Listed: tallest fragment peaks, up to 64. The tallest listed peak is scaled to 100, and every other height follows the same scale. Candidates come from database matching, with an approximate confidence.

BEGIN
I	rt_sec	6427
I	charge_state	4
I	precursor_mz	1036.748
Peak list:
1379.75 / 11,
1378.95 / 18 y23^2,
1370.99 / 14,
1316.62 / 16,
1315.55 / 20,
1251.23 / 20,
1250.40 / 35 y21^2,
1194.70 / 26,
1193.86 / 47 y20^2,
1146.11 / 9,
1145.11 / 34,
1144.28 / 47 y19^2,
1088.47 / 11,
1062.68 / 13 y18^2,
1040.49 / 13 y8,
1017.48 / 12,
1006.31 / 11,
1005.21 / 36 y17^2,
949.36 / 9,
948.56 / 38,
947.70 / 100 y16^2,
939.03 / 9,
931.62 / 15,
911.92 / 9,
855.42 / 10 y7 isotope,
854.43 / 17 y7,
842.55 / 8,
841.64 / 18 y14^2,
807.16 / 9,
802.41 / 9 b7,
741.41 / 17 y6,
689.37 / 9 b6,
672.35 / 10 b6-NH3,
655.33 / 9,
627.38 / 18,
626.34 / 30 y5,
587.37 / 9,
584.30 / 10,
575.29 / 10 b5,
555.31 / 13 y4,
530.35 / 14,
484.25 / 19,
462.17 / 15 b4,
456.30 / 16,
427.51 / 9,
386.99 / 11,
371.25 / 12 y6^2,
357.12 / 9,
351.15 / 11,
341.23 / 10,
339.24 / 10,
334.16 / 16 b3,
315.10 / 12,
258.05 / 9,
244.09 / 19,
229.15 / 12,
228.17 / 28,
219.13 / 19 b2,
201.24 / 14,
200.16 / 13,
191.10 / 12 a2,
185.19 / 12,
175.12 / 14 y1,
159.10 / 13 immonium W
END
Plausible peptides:
  FADQLNLSSALDIQELVYDDPDRADVAEWLDAHGWR - 99%
Modified residues: none; Calculated mass: 4142.9610 Da; Share of listed intensity explained: 50%; Backbone bonds with an ion: 20 of 35; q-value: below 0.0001; Protein match: Putative S-adenosyl-L-methionine-dependent methyltransferase MSMEG_0095/MSMEI_0092 (MSMEG_0095, A0QNM2); Protein positions: 239-274; Species: Mycolicibacterium smegmatis; Order not fixed by the main ion series: F1-A2, S8-I13, Q14-E15, P21-D22, R23-E28, H33-W35

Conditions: The sample comes from Mycolicibacterium smegmatis. The sample: material: whole cells; medium: Middlebrook 7H9; time: mid-exponential phase (OD600 0.8); genotype: wild type. The peptides come from proteins digested with trypsin. Analysis was carried out on Orbitrap Fusion. The fragment scans are low resolution (about ±0.5 m/z).